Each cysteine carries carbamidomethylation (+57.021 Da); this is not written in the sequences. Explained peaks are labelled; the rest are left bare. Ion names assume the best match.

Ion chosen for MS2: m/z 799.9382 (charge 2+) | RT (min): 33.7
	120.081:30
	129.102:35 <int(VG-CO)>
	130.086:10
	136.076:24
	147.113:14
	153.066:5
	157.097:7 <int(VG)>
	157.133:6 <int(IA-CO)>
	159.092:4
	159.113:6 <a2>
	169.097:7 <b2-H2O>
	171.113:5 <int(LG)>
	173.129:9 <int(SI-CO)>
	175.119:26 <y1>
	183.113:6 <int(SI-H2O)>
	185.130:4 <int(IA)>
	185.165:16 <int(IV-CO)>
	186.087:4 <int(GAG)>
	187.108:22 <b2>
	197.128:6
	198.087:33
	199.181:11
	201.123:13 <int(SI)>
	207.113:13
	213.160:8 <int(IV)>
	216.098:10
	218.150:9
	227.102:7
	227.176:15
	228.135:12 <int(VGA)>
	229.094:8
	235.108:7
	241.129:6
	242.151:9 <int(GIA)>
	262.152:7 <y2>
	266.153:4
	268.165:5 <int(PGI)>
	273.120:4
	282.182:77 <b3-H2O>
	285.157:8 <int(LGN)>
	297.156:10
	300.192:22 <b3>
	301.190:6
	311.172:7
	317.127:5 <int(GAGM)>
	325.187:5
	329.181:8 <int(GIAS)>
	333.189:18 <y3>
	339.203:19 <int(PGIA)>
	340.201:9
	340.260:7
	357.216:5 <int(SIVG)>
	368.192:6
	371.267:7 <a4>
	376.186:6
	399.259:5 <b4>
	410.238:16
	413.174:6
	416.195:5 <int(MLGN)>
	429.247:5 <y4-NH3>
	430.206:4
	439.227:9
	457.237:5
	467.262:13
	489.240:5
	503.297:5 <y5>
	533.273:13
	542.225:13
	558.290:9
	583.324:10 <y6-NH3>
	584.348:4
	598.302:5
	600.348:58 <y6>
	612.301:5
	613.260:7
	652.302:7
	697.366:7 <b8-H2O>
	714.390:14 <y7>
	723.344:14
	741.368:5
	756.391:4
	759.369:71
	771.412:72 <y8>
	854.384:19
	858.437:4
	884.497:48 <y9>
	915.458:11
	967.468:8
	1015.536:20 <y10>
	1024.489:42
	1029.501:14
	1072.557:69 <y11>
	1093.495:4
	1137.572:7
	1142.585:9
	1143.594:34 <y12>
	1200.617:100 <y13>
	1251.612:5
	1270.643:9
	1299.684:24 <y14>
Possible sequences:
1) VSIVGAGMLGNPGIASR (prob. 0.99)
PTMs: none
Molecular formula: C68H119N21O21S
Theoretical neutral mass: 1597.8610 Da
Mass error: +0.5 ppm
Matched intensity: 58%
Bond coverage: 14 of 16
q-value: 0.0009
Order taken from the database: V1-S2, G13-I14

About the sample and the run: Digestion protease: trypsin. Acquisition: HCD on Q Exactive HF.